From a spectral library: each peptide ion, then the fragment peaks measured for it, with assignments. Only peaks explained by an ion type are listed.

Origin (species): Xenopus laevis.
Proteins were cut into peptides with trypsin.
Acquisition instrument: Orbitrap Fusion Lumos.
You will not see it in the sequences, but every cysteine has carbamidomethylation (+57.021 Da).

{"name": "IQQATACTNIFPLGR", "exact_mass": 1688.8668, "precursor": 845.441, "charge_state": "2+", "ions": [
  {"x": 101.072, "y": 11.51, "label": "imm(Q)"},
  {"x": 175.118, "y": 20.83, "label": "y1"},
  {"x": 200.103, "y": 17.72, "label": "QA internal"},
  {"x": 242.150, "y": 48.34, "label": "b2"},
  {"x": 370.207, "y": 25.94, "label": "b3"},
  {"x": 442.277, "y": 100.00, "label": "y4"},
  {"x": 589.344, "y": 49.23, "label": "y5"},
  {"x": 917.517, "y": 23.30, "label": "y8"},
  {"x": 1077.551, "y": 58.18, "label": "y9"},
  {"x": 1148.580, "y": 47.54, "label": "y10"},
  {"x": 1249.636, "y": 54.12, "label": "y11"},
  {"x": 1320.674, "y": 37.85, "label": "y12"}
]}
How sure: 99%

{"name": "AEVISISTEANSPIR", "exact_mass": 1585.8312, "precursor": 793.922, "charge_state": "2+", "ions": [
  {"x": 175.118, "y": 13.51, "label": "y1"},
  {"x": 201.087, "y": 75.29, "label": "b2"},
  {"x": 300.156, "y": 78.22, "label": "b3"},
  {"x": 300.189, "y": 16.21, "label": "VIS internal"},
  {"x": 385.251, "y": 22.24, "label": "y3"},
  {"x": 482.261, "y": 29.59, "label": "b5-H2O"},
  {"x": 657.367, "y": 27.66, "label": "y6"},
  {"x": 887.448, "y": 29.44, "label": "y8"},
  {"x": 974.489, "y": 100.00, "label": "y9"},
  {"x": 1087.564, "y": 35.25, "label": "y10"},
  {"x": 1174.600, "y": 86.67, "label": "y11"},
  {"x": 1287.686, "y": 25.83, "label": "y12"}
]}
How sure: 99%

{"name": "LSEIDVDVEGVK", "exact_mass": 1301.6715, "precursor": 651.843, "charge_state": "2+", "ions": [
  {"x": 102.055, "y": 42.50, "label": "imm(E)"},
  {"x": 129.102, "y": 12.96, "label": "y1-H2O"},
  {"x": 147.113, "y": 16.48, "label": "y1"},
  {"x": 173.128, "y": 64.55, "label": "a2"},
  {"x": 183.112, "y": 60.16, "label": "b2-H2O"},
  {"x": 189.087, "y": 13.42, "label": "SE-CO internal"},
  {"x": 199.072, "y": 19.71, "label": "SE-H2O internal"},
  {"x": 201.123, "y": 64.75, "label": "b2"},
  {"x": 217.082, "y": 38.57, "label": "SE internal"},
  {"x": 303.203, "y": 40.06, "label": "y3"},
  {"x": 312.155, "y": 100.00, "label": "b3-H2O"},
  {"x": 330.128, "y": 9.72, "label": "DVD internal"},
  {"x": 330.167, "y": 48.71, "label": "b3"},
  {"x": 432.246, "y": 16.27, "label": "y4"},
  {"x": 531.313, "y": 26.73, "label": "y5"},
  {"x": 646.339, "y": 37.62, "label": "y6"},
  {"x": 745.411, "y": 22.19, "label": "y7"},
  {"x": 860.435, "y": 83.94, "label": "y8"},
  {"x": 973.513, "y": 25.95, "label": "y9"},
  {"x": 1102.565, "y": 20.58, "label": "y10"},
  {"x": 1189.590, "y": 21.61, "label": "y11"}
]}
How sure: 99%

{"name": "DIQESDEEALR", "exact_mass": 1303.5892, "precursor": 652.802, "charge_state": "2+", "ions": [
  {"x": 101.071, "y": 18.33, "label": "imm(Q)"},
  {"x": 173.092, "y": 7.20, "label": "EA-CO internal"},
  {"x": 175.119, "y": 13.85, "label": "y1"},
  {"x": 201.087, "y": 8.22, "label": "EA internal"},
  {"x": 201.123, "y": 100.00, "label": "a2"},
  {"x": 203.066, "y": 2.45, "label": "SD internal"},
  {"x": 211.106, "y": 2.41, "label": "b2-H2O"},
  {"x": 229.118, "y": 23.22, "label": "b2"},
  {"x": 230.115, "y": 5.32, "label": "QE-CO internal"},
  {"x": 258.108, "y": 12.02, "label": "QE internal"},
  {"x": 288.202, "y": 5.37, "label": "y2"},
  {"x": 357.177, "y": 7.90, "label": "b3"},
  {"x": 359.242, "y": 10.64, "label": "y3"},
  {"x": 486.220, "y": 3.42, "label": "b4"},
  {"x": 488.284, "y": 6.32, "label": "y4"},
  {"x": 529.740, "y": 6.68, "label": "y9-H2O^2"},
  {"x": 617.323, "y": 8.72, "label": "y5"},
  {"x": 732.357, "y": 4.42, "label": "y6"},
  {"x": 819.385, "y": 16.25, "label": "y7"},
  {"x": 948.424, "y": 18.46, "label": "y8"},
  {"x": 1059.463, "y": 9.09, "label": "y9-NH3"},
  {"x": 1076.486, "y": 11.58, "label": "y9"}
]}
How sure: 99%